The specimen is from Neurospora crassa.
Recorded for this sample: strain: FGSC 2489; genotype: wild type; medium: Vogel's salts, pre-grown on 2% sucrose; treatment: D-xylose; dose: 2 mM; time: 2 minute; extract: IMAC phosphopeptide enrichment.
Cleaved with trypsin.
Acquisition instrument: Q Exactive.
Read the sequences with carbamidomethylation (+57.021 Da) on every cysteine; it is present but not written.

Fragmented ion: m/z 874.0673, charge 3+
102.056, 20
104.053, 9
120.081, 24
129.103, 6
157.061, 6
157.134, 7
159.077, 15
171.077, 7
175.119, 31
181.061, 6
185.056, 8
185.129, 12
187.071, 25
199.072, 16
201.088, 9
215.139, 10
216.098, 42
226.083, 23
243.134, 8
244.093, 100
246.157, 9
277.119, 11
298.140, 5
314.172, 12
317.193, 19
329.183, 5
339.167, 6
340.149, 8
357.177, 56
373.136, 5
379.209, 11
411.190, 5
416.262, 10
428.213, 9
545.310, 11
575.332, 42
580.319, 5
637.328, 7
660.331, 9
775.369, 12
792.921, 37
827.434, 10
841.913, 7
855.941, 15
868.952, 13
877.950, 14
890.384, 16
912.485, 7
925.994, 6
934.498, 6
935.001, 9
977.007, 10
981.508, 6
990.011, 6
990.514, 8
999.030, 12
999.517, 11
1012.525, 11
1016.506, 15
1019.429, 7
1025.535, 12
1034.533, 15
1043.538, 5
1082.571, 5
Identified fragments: y1 at 175.119; y3 at 379.209; y5 at 575.332; y15++ at 841.913; b2 at 244.093; b3 at 357.177; b4 at 428.213; y10-H3PO4 at 1016.506; y12-H3PO4++ at 637.328; y15-H3PO4++ at 792.921; b2-H2O at 226.083; b3-H2O at 339.167; b3-NH3 at 340.149; b4-NH3 at 411.190; a2 at 216.098; a3 at 329.183; LA-CO internal at 157.134; LA internal at 185.129; AE internal at 201.088; LT internal at 215.139; EL internal at 243.134; ELA internal at 314.172; immonium E at 102.056; immonium M at 104.053; immonium F at 120.081
Candidate: NELAELTS[Phospho]PTLTRPGSMS[Phospho]PVGFR
Estimated probability: 0.65
Alternatives: NELAELTS[Phospho]PTLTRPGS[Phospho]MSPVGFR (0.15); none of these (0.20)
The site of the modification is ambiguous.
Measured neutral mass: 2619.180 Da